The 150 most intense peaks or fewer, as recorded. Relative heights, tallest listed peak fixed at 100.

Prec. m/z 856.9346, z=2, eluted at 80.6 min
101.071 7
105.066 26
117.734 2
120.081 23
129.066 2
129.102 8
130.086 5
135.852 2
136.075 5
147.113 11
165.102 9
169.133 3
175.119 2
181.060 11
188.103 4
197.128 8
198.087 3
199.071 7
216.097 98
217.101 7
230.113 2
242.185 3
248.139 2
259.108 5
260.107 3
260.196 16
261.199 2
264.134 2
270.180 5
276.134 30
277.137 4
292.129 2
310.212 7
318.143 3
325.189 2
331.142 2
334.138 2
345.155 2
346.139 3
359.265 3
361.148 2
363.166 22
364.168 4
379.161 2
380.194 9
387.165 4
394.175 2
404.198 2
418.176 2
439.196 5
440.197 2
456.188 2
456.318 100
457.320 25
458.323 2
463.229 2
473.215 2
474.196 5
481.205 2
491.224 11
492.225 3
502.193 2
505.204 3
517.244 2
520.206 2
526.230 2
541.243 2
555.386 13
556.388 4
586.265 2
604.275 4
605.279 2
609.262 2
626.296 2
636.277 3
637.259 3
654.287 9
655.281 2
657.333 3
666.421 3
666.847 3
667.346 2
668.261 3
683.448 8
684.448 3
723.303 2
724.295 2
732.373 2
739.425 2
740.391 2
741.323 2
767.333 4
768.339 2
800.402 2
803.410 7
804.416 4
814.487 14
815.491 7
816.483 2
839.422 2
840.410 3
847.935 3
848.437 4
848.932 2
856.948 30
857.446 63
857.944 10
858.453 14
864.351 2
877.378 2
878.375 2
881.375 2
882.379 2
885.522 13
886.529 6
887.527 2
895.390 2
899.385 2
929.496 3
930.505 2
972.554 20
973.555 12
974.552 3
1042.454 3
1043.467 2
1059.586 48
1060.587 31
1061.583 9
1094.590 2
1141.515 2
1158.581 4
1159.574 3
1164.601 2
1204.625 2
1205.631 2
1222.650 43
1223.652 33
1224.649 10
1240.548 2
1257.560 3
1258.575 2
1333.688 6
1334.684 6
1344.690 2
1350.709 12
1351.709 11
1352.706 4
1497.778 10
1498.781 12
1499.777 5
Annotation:
y(1) +K	147.113
y(2) +L	260.196
y(3) +V	359.265
y(4) +P	456.318
y(5) +V	555.386
y(6) +Q	683.448
y(7) +M	814.487
y(8) +A	885.522
y(9) +S	972.554
y(10) +S	1059.586
y(11) +Y	1222.650
y(12) +Q	1350.709
y(13) +F	1497.778
b(2) +SQ	216.097
b(3) +F	363.166
b(4) +Q	491.224
b(5) +Y	654.287
b(6) +S	741.323
b(8) +SA	899.385
b(11) +MQV	1257.560
y(1)-H2O	129.102
y(1)-NH3	130.086
y(2)-H2O	242.185
y(6)-NH3	666.421
y(11)-NH3	1205.631
y(12)-NH3	1333.688
y(12)-H2O^2	666.847
y(13)-H2O^2	740.391
b(2)-H2O	198.087
b(2)-NH3	199.071
b(3)-H2O	345.155
b(3)-NH3	346.139
b(4)-H2O	473.215
b(4)-NH3	474.196
b(5)-H2O	636.277
b(5)-NH3	637.259
b(6)-H2O	723.303
b(6)-NH3	724.295
b(8)-H2O	881.375
a(2)	188.103
a(4)	463.229
a(5)	626.296
parent-H2O^2	847.935
internal-VP-CO	169.133
internal-VP	197.128
internal-QF-CO	248.139
internal-MQ	260.107
internal-QY-CO	264.134
internal-QF	276.134
internal-QY	292.129
internal-PVL	310.212
internal-QVP	325.189
internal-AMQ	331.142
internal-QYS-H2O	361.148
internal-QYS	379.161
internal-SAMQ	418.176
internal-FQY	439.196
internal-FQYS	526.230
imm Q	101.071
imm F	120.081
imm Y	136.075
b(2)+i	217.101
y(2)+i	261.199
internal-QF+i	277.137
b(3)+i	364.168
internal-FQY+i	440.197
y(4)+i	457.320
y(4)+2i	458.323
b(4)+i	492.225
y(5)+i	556.388
y(12)-H2O^2+i	667.346
y(6)+i	684.448
y(7)+i	815.491
parent-H2O^2+i	848.437
parent-H2O^2+2i	848.932
b(8)-H2O+i	882.379
y(8)+i	886.529
y(8)+2i	887.527
y(9)+i	973.555
y(9)+2i	974.552
y(10)+i	1060.587
y(10)+2i	1061.583
y(11)+i	1223.652
y(11)+2i	1224.649
y(12)-NH3+i	1334.684
y(12)+i	1351.709
y(12)+2i	1352.706
y(13)+i	1498.781
y(13)+2i	1499.777
Candidates: {"SQFQYSSAMQVPVLK": "near certain"}
Formula: C77H121N19O23S
Bond coverage: 13 of 14
Protein: Large ribosomal subunit protein uL5 (rplE, A0A3E4IQH6)
Protein's organism: Bacteroides intestinalis
Observed mass: 1711.855 Da

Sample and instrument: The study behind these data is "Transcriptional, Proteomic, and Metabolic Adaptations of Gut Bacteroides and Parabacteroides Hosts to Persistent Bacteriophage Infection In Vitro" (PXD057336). The digestion used trypsin. Mass spectrometer: Orbitrap Exploris 480. Fragmentation method: HCD.